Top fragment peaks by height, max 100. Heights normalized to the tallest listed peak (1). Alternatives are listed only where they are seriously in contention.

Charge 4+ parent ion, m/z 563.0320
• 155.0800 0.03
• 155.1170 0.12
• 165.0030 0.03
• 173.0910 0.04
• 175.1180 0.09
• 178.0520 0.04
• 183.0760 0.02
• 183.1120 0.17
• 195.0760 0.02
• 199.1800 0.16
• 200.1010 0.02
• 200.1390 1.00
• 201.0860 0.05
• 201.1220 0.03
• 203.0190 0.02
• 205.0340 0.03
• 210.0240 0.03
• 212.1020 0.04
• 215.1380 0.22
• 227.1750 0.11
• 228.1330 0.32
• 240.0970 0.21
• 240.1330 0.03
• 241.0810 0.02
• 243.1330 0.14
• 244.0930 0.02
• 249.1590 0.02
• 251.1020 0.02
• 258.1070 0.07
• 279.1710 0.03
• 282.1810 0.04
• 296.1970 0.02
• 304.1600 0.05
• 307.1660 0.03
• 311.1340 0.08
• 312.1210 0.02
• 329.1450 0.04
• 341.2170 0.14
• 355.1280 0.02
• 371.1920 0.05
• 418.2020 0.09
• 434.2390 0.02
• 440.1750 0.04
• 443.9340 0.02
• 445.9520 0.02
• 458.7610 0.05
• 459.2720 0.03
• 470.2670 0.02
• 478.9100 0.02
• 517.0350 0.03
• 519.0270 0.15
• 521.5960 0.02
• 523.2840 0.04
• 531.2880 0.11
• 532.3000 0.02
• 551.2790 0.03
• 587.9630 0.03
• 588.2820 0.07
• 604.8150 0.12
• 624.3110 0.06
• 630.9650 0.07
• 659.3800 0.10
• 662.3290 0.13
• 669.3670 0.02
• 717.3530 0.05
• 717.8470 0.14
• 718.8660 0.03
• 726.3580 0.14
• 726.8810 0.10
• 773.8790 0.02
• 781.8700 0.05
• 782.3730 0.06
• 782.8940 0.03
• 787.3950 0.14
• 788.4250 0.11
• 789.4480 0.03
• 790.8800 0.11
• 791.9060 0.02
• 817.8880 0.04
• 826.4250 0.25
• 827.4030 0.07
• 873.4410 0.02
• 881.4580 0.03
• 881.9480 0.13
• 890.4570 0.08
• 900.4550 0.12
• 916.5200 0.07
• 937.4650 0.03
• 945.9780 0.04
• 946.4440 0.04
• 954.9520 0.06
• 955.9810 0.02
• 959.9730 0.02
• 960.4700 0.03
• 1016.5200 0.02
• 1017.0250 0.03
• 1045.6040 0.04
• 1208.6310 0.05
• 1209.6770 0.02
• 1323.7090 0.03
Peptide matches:
1. NLIEQAEQDYEKEKLNER, 99%
Elemental formula: C95H153N27O36 | Calculated mass: 2248.0972 Da | Precursor mass error: +0.8 ppm | Intensity explained: 61% | Cleavages seen: 15 of 17 | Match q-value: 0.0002 | Order not fixed by the main ion series: N1-L2, Q5-A6
Peaks accounted for: int. AE-CO at 173.0910, y1 at 175.1180, int. AE-H2O at 183.0760, int. LI-CO at 199.1800, int. QA at 200.1010, a2 at 200.1390, int. AE at 201.0860, int. IE-CO at 215.1380, int. LI at 227.1750, b2 at 228.1330, int. EQ-H2O at 240.0970, int. IE at 243.1330, int. QD at 244.0930, int. EQ at 258.1070, y2 at 304.1600, int. EQA-H2O at 311.1340, int. EQA at 329.1450, b3 at 341.2170, int. IEQ at 371.1920, y3 at 418.2020, y7^2+ at 458.7610, b4 at 470.2670, y8^2+ at 523.2840, y4 at 531.2880, y9^2+ at 604.8150, y5 at 659.3800, y10^2+ at 662.3290, b6 at 669.3670, y11-H2O^2+ at 717.3530, y11-NH3^2+ at 717.8470, y11^2+ at 726.3580, y12-H2O^2+ at 781.8700, y12-NH3^2+ at 782.3730, y6 at 788.4250, y12^2+ at 790.8800, y13-NH3^2+ at 817.8880, y7 at 916.5200, y15-NH3^2+ at 946.4440, y15^2+ at 954.9520, y9 at 1208.6310

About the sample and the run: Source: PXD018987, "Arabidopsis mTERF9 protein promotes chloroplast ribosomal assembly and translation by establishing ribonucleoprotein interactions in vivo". organism=Arabidopsis thaliana. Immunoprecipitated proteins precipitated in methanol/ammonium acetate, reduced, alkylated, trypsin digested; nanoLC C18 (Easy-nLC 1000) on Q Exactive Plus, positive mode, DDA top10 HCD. Digested with trypsin.